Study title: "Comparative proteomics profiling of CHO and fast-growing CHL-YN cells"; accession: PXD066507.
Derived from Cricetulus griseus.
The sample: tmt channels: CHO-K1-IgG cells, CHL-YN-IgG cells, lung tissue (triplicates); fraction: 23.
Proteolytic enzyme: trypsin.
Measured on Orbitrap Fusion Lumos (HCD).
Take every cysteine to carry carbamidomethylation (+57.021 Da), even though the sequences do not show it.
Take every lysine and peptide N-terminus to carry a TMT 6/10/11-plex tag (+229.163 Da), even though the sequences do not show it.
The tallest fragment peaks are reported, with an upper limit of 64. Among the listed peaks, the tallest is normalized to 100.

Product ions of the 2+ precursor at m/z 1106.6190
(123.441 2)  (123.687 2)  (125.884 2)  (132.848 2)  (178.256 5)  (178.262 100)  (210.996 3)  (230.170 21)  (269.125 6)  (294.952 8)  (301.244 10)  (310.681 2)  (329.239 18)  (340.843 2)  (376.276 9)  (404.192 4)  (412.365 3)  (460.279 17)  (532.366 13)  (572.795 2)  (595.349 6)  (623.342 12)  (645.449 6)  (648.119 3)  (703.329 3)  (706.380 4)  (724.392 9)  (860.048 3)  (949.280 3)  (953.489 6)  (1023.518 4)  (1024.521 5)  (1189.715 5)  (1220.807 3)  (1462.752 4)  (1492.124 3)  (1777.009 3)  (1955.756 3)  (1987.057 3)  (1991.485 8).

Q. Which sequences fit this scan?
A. VMYTPMAPGNYLIGVK, 99%

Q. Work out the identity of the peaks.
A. whole tag 230.170; internal PGN 269.125; a1 301.244; b1 329.239; y1 376.276; b2 460.279; y3 532.366; a3 595.349; b3 623.342; y4 645.449; b4-H2O 706.380; b4 724.392; b7 1023.518; b7 13C 1024.521; y9 1189.715

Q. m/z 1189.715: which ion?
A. The identity of the m/z 1189.715 peak is y9: the last 9 residues (PGNYLIGVK), charge 1+.

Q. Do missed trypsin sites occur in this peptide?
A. Count: 0.

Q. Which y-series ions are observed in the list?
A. y1, y3, y4 and y9.